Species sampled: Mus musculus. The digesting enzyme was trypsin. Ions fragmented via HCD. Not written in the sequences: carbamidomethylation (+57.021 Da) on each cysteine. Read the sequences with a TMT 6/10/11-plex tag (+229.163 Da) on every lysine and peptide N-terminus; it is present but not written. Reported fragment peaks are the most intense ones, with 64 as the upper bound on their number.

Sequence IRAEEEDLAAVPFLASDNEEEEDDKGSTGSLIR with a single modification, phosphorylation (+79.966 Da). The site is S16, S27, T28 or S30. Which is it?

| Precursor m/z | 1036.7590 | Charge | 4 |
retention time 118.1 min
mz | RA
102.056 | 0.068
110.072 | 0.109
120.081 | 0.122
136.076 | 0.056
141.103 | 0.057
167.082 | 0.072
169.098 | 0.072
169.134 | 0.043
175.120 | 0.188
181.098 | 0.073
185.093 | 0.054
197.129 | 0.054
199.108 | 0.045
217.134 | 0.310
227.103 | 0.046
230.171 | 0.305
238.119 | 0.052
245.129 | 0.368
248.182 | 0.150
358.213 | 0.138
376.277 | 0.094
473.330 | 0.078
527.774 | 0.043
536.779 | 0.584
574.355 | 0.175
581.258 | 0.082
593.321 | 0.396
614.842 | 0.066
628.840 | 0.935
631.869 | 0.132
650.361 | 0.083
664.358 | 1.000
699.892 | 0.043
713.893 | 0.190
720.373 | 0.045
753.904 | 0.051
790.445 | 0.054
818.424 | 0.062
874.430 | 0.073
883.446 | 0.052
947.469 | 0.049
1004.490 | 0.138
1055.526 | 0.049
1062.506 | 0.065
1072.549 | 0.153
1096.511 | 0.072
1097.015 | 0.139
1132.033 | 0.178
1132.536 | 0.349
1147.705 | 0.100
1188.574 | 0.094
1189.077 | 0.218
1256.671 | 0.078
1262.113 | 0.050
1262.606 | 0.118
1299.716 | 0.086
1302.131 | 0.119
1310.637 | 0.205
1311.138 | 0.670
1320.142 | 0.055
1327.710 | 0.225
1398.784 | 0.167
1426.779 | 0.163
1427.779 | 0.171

S16 is the site: IRAEEEDLAAVPFLAS[Phospho]DNEEEEDDKGSTGSLIR. Placement on S16 fits y9^2 at 574.355, y10^2 at 631.869 and y16^2 at 1004.490; placement on S27 does not. Modification at S16 explains y9^2 at 574.355, y10^2 at 631.869 and y16^2 at 1004.490; modification at T28 does not. The fragment evidence, y9^2 at 574.355, y10^2 at 631.869 and y16^2 at 1004.490, agrees with S16 but not with S30.

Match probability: 0.99
Peak labels: 102.056 immonium E; 120.081 immonium F; 169.134 int VP-CO; 175.120 y1; 197.129 int VP; 217.134 int PF-CO; 230.171 intact tag; 245.129 int PF; 358.213 y7-H2O^2; 527.774 b7-H2O^2; 536.779 b7^2; 574.355 y9^2; 593.321 b8^2; 628.840 b9^2; 631.869 y10^2; 664.358 b10^2; 713.893 b11^2; 753.904 y12^2; 790.445 y8; 818.424 y13^2; 874.430 y14-NH3^2; 947.469 y15^2; 1004.490 y16^2; 1055.526 b7-NH3; 1072.549 b7; 1096.511 y18-H3PO4^2; 1097.015 y18-H3PO4^2 M+1; 1132.033 y19-H3PO4^2; 1132.536 y19-H3PO4^2 M+1; 1147.705 y9; 1188.574 y20-H3PO4^2; 1189.077 y20-H3PO4^2 M+1; 1256.671 b9; 1262.113 y21-H3PO4^2; 1262.606 y21-H3PO4^2 M+1; 1299.716 a10; 1310.637 y22-H3PO4^2; 1327.710 b10; 1398.784 a11; 1426.779 b11; 1427.779 b11 M+1